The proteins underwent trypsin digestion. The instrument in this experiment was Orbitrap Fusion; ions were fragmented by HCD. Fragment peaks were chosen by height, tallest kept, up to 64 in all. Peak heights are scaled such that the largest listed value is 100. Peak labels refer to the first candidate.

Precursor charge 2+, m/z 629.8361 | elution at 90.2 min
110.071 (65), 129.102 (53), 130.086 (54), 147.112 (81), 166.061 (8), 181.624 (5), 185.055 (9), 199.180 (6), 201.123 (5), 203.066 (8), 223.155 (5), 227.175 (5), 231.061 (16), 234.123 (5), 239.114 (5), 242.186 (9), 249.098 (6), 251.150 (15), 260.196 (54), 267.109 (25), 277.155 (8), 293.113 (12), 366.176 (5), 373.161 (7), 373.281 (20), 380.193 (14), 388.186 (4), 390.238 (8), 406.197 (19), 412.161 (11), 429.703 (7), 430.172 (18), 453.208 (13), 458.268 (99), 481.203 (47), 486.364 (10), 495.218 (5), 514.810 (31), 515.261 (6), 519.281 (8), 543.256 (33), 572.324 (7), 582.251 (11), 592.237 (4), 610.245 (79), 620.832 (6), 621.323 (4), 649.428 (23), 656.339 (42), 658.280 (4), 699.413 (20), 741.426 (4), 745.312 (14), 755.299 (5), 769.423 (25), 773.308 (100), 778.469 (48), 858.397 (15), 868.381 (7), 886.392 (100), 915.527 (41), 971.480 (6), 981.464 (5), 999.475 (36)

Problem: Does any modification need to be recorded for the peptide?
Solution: No reportable modification.

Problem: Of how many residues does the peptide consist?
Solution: The peptide is 10 residues long.

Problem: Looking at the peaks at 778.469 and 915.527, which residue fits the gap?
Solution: The two peaks differ by 137.058; this matches histidine (H), residue mass 137.059.

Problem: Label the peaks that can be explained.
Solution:
* 110.071 = immonium H
* 129.102 = y1-H2O+
* 130.086 = y1-NH3+
* 147.112 = y1+
* 199.180 = int(LL-CO)
* 203.066 = a2+
* 223.155 = int(IH-CO)
* 227.175 = int(LL)
* 231.061 = b2+
* 239.114 = int(HE-CO)
* 242.186 = y2-H2O+
* 249.098 = int(HE-H2O)
* 251.150 = int(IH)
* 260.196 = y2+
* 267.109 = int(HE)
* 277.155 = int(YL)
* 293.113 = int(EY)
* 366.176 = int(DIH)
* 373.281 = y3+
* 380.193 = int(IHE)
* 388.186 = int(EYL-H2O)
* 390.238 = int(YLL)
* 406.197 = int(EYL)
* 412.161 = int(HEY-H2O)
* 430.172 = int(HEY)
* 453.208 = a4+
* 458.268 = y7++
* 481.203 = b4+
* 486.364 = y4+
* 495.218 = int(DIHE)
* 514.810 = y8++
* 519.281 = int(EYLL)
* 543.256 = int(IHEY)
* 572.324 = y9++
* 582.251 = a5+
* 592.237 = b5-H2O+
* 610.245 = b5+
* 620.832 = prec-H2O++
* 621.323 = prec-NH3++
* 649.428 = y5+
* 745.312 = a6+
* 755.299 = b6-H2O+
* 773.308 = b6+
* 778.469 = y6+
* 858.397 = a7+
* 868.381 = b7-H2O+
* 886.392 = b7+
* 915.527 = y7+
* 971.480 = a8+
* 981.464 = b8-H2O+
* 999.475 = b8+

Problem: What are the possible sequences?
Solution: DDIHEYLLLK (99%)

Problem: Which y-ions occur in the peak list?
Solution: y1, y2, y3, y4, y5, y6, y7, y8 and y9.

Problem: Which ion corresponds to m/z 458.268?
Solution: m/z 458.268 = y7++; the last 7 residues (HEYLLLK), charge 2+.